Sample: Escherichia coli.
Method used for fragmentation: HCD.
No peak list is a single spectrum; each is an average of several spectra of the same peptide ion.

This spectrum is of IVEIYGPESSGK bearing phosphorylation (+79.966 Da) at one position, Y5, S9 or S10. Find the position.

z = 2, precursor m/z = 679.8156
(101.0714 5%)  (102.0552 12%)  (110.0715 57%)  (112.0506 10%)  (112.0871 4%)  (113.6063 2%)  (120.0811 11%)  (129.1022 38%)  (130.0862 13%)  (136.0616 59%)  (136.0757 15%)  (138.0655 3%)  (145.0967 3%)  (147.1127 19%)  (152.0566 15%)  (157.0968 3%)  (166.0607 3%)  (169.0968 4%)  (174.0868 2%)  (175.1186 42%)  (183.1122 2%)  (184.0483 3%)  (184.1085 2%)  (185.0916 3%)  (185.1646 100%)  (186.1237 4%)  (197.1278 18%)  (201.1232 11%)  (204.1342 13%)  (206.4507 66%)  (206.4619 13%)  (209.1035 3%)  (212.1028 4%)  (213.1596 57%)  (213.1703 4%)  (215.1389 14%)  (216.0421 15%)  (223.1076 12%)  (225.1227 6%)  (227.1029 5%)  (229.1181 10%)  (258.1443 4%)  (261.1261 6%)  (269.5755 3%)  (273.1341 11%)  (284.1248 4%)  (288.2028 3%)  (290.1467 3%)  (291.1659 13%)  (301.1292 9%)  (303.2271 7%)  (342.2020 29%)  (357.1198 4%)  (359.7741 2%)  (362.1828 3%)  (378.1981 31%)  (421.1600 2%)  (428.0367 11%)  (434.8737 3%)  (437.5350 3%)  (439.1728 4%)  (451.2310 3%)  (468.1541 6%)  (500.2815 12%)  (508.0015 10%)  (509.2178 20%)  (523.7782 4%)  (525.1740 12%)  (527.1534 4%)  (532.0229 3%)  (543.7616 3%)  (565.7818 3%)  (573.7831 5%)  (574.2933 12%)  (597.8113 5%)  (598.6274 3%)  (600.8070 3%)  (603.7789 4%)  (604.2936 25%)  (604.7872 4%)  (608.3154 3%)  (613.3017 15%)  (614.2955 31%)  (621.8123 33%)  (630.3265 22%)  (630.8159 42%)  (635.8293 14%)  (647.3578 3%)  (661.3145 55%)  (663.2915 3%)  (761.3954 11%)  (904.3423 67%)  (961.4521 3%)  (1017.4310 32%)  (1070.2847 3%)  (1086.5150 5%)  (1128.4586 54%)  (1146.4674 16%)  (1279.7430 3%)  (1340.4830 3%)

It is on Y5, making the peptide IVEIY(ph)GPESSGK. Ion evidence (y(4) at 378.1981, y(6) at 604.2936 and y(7) at 661.3145) fits Y5, not S9. The evidence from y(4) at 378.1981, y(6) at 604.2936 and y(7) at 661.3145 fits Y5 and not S10.

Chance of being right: 0.99
Marked peaks: 147.1127 y(1) +K | 204.1342 y(2) +G | 291.1659 y(3) +S | 378.1981 y(4) +S | 604.2936 y(6) +PE | 661.3145 y(7) +G | 904.3423 y(8) +Y(ph) | 1017.4310 y(9) +I | 509.2178 y(9) 2+ | 1146.4674 y(10) +E | 213.1596 b(2) +IV | 342.2020 b(3) +E | 129.1022 y(1)-H2O | 130.0862 y(1)-NH3 | 186.1237 y(2)-H2O | 1128.4586 y(10)-H2O | 185.1646 a(2) | 201.1232 int. VE-CO | 227.1029 int. PE | 229.1181 int. VE | 284.1248 int. GPE | 357.1198 int. IY(ph) | 527.1534 int. Y(ph)GPE | 102.0552 imm E | 136.0757 imm Y | 216.0421 imm Y(ph)